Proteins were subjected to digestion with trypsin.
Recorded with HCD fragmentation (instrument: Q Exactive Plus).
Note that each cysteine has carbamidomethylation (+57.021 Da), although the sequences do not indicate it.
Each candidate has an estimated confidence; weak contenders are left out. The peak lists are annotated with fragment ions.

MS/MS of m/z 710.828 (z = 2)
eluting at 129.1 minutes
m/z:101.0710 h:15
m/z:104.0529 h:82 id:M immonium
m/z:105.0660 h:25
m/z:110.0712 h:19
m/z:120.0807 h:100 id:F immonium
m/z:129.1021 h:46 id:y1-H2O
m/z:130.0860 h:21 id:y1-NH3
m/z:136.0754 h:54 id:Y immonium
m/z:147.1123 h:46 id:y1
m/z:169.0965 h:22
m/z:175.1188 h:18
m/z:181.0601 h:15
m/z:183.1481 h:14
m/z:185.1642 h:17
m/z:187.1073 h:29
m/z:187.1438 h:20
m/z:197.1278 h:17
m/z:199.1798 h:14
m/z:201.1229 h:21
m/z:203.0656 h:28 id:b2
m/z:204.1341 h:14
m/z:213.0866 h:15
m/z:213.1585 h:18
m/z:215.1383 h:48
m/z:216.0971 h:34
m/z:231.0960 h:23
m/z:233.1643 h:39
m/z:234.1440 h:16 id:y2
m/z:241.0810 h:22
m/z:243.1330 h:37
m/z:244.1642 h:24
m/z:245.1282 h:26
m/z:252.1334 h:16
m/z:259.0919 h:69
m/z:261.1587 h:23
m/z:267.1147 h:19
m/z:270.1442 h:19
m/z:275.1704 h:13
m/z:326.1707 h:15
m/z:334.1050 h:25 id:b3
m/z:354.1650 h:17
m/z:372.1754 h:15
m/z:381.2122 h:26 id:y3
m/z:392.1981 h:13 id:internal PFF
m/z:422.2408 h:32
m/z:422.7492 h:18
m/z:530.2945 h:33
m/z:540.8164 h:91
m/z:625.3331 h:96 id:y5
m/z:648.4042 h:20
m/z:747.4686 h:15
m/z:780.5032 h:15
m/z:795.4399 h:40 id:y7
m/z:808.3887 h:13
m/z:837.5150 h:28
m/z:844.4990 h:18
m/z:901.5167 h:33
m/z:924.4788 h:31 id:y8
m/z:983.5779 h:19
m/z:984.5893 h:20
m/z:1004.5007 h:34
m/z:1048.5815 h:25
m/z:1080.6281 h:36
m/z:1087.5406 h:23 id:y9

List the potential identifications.
SDMYEGLPFFSK 99%
Likely co-fragmented peptide: EEIFGPVM[Oxidation]QILK [z=2] - b2 259.0919, b3 372.1754, y7 844.4990, y8 901.5167, y9 1048.5815